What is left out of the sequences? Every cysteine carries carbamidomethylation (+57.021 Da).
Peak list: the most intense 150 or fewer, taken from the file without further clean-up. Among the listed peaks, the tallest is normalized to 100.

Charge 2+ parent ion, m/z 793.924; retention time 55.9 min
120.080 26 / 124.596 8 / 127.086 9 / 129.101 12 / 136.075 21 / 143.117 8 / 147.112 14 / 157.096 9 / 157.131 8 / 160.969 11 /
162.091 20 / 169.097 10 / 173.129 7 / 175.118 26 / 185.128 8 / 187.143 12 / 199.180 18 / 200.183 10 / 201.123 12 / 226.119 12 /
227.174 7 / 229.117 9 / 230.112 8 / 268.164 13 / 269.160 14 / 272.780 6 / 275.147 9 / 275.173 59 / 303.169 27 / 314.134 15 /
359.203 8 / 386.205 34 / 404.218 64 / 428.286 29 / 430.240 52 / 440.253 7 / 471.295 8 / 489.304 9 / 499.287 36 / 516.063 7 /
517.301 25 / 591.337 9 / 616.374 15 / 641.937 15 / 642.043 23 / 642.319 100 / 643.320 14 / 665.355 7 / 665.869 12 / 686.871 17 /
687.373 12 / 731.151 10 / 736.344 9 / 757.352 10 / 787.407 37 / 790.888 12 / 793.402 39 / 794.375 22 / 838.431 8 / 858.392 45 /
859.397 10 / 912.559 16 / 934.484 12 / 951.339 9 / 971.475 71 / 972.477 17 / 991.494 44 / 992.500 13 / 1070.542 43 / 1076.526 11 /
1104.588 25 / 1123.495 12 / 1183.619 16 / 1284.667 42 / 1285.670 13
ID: DLEQRDTVLLEQK (prob. 0.90); alternatively DLEQRDTLVLEQK (prob. 0.10)
The order of two neighbouring residues is in doubt.
Mods: none | Formula: C67H115N19O25 | Intensity explained: 34% | Residues whose order the peaks leave open: D1-L2, E3-R5, V8-L9
Matched peaks under the best match:
y1: 147.11
y2: 275.17
y3: 404.22
y4: 517.30
b2: 229.12
b5: 642.32
b6: 757.35
b7: 858.39
b9: 1070.54
b10: 1183.62
y1-H2O: 129.10
y3-H2O: 386.21
y4-H2O: 499.29
a2: 201.12
b5 iso1: 643.32
b7 iso1: 859.40

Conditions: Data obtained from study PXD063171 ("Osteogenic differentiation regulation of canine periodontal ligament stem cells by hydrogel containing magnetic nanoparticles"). The sample under study is from Canis lupus lupus. Experimental condition: material: periodontal ligament stem cells. Peptides were generated by digestion with trypsin. These spectra were measured on Q Exactive.